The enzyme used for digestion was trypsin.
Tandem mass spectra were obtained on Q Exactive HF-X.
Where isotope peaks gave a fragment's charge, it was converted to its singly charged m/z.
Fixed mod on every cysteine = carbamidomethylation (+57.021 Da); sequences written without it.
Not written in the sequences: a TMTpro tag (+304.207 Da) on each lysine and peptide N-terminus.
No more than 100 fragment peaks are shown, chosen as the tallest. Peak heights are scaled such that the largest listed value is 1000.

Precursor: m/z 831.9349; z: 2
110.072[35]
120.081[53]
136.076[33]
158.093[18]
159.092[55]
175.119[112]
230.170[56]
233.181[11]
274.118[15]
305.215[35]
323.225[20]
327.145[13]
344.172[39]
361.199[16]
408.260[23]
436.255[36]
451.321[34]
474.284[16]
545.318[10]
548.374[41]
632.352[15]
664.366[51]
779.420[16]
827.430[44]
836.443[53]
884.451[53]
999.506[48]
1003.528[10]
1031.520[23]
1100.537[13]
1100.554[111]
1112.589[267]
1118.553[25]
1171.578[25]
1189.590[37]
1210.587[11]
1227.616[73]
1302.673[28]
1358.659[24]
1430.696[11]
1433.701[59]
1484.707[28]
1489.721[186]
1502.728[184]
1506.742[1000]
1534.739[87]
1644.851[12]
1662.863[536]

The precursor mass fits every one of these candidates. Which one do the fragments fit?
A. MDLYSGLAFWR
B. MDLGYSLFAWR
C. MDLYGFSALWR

The answer is MDLYGFSALWR, option C. How many b and y ions does each candidate match? 10 for A, 10 for B and 18 for C.

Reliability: very strong
Identified fragments:
m/z 1662.86: p
m/z 1112.59: y9
m/z 175.12: y1
m/z 1227.62: y10
m/z 159.09: immonium W
m/z 836.44: y7
m/z 120.08: immonium F
m/z 884.45: b5
m/z 664.37: b3
m/z 999.51: y8
m/z 827.43: b4
m/z 344.17: y2-NH3
m/z 1189.59: b8
m/z 436.26: b1
m/z 305.22: intact tag
m/z 136.08: immonium Y
m/z 1302.67: b9
m/z 1118.55: b7
m/z 1171.58: b8-H2O
m/z 1031.52: b6
m/z 408.26: a1
m/z 158.09: y1-NH3
m/z 474.28: y3
m/z 361.20: y2
m/z 779.42: y6
m/z 632.35: y5
m/z 1100.54: b7-H2O
m/z 1210.59: y10-NH3
m/z 1003.53: a6
m/z 545.32: y4